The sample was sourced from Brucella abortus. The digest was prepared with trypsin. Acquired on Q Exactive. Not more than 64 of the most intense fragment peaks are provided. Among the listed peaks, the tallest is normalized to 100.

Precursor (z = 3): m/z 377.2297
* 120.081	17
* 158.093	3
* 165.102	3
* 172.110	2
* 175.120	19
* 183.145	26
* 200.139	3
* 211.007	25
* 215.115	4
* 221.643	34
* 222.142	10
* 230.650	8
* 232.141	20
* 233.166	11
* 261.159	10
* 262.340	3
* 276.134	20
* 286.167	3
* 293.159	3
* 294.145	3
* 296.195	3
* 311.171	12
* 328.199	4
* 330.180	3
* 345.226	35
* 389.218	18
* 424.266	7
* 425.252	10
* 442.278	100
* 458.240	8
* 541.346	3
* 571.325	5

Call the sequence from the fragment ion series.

The 3+ precursor ion, m/z 377.2297, has neutral mass 1128.667 Da.

y ladder as read from the C-terminus, with water plus a proton (19.018) as the base:
y1 175.120: +156.102 = R
y2 232.141: +57.021 = G
y3 345.226: +113.085 = L/I
y4 442.278: +97.052 = P
y5 541.346: +99.068 = V
From the end of the y ladder to the whole peptide (MH+): 588.33 = an unresolved gap

The b series is read from the N-terminus and starts from a proton (1.007):
b2 261.159: +260.152 = a gap that may be F + L/I (this step gives no order)
b3 389.218: +128.059 = Q

b 389.218 plus y 541.346 differs from the neutral mass plus two protons by 200.12 = a gap that may be L/I + S, or T + V (this step gives no order)

That gives (260.152 Da)Q(200.12 Da)VPLGR; these steps do not settle the rest. L = Leu or Ile.

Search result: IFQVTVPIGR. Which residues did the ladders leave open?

IF weighs 260.152, for the gap of 260.152.
VT weighs 200.116, for the gap of 200.12.
Calculated mass 1128.666 Da; observed 1128.667 Da.

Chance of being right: 99%
Identified fragments: 175.120: y1 +R; 232.141: y2 +G; 345.226: y3 +I; 442.278: y4 +P; 221.643: y4(2+); 541.346: y5 +V; 261.159: b2 +IF; 389.218: b3 +Q; 158.093: y1-17; 215.115: y2-17; 328.199: y3-17; 424.266: y4-18; 425.252: y4-17; 571.325: b5-18; 233.166: a2; 276.134: int(FQ); 120.081: immonium F